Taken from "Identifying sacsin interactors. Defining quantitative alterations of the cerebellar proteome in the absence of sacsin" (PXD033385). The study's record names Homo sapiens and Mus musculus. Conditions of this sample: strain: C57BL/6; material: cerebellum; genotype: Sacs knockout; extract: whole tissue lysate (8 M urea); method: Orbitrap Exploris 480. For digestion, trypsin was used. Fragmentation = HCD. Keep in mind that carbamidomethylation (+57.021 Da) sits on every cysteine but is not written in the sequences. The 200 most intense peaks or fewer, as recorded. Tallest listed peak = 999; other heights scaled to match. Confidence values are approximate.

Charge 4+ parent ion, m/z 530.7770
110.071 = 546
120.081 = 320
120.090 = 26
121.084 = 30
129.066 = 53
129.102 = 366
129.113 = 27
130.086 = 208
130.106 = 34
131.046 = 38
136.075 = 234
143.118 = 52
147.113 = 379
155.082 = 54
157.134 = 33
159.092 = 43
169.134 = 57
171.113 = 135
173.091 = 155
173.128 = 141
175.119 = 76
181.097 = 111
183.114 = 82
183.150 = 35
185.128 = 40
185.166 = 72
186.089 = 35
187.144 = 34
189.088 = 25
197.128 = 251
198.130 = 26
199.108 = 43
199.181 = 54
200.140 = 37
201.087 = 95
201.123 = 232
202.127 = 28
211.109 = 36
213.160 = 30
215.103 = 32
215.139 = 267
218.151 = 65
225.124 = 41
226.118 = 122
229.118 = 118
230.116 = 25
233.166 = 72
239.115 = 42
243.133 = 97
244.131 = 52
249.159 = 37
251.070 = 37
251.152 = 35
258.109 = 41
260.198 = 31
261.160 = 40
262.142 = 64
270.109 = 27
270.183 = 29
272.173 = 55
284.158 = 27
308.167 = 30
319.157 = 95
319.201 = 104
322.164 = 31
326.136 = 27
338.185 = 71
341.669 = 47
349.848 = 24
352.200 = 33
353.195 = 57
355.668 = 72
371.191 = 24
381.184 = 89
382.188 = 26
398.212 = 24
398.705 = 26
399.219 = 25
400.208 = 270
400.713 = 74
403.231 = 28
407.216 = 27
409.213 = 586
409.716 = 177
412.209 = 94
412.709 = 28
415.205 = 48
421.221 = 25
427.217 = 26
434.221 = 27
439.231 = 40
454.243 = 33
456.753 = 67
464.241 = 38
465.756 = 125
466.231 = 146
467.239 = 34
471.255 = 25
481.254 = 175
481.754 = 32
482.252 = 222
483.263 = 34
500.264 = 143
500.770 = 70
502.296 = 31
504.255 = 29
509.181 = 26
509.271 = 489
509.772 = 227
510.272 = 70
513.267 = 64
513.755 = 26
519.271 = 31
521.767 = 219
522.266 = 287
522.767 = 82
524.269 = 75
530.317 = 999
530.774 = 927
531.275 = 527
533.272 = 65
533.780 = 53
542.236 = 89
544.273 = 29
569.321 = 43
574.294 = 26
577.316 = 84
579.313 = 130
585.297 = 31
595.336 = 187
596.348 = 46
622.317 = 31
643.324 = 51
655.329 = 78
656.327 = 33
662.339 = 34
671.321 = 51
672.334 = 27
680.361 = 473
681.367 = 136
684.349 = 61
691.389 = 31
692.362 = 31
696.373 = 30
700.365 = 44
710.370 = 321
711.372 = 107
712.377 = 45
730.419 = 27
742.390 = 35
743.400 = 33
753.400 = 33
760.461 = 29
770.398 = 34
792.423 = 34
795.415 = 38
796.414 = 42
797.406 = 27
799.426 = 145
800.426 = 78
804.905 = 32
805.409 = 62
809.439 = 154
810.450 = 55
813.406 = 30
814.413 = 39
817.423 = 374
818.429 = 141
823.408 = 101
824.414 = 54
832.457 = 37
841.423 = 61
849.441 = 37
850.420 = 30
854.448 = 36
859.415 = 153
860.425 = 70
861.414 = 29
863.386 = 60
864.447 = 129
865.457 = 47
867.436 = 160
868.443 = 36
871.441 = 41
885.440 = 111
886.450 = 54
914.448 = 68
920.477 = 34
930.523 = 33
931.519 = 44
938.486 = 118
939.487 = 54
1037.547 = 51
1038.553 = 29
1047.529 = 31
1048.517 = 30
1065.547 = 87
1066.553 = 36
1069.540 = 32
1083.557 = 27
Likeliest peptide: EILDSRGNPTVEVDLYTAK
Confidence: firm
Chemical formula: C92H150N24O33
Monoisotopic mass: 2119.0797 Da
Precursor mass error: -0.4 ppm
Explained intensity: 28%
Cleavages seen: 11 of 18
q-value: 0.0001
Residues the ladder does not order: E1-I2, L3-N8, P9-T10
Fragment assignments: {"147.113": "y1", "218.151": "y2", "319.201": "y3", "482.252": "y4", "595.336": "y5", "710.370": "y6", "809.439": "y7", "938.486": "y8", "1037.547": "y9", "519.271": "y9^2", "243.133": "b2", "885.440": "b8", "1083.557": "b10", "129.102": "y1-H2O", "130.086": "y1-NH3", "200.140": "y2-H2O", "201.123": "y2-NH3", "692.362": "y6-H2O", "792.423": "y7-NH3", "920.477": "y8-H2O", "225.124": "b2-H2O", "696.373": "b6-H2O", "753.400": "b7-H2O", "867.436": "b8-H2O", "434.221": "b8-H2O^2", "1065.547": "b10-H2O", "533.272": "b10-H2O^2", "215.139": "a2", "530.774": "precursor^4", "415.205": "int. SRGN", "427.217": "int. PTVE", "129.113": "immonium R", "136.075": "immonium Y", "130.106": "y1-H2O M+1", "202.127": "y2-NH3 M+1", "711.372": "y6 M+1", "712.377": "y6 M+2", "868.443": "b8-H2O M+1", "886.450": "b8 M+1", "939.487": "y8 M+1", "1038.553": "y9 M+1", "1066.553": "b10-H2O M+1"}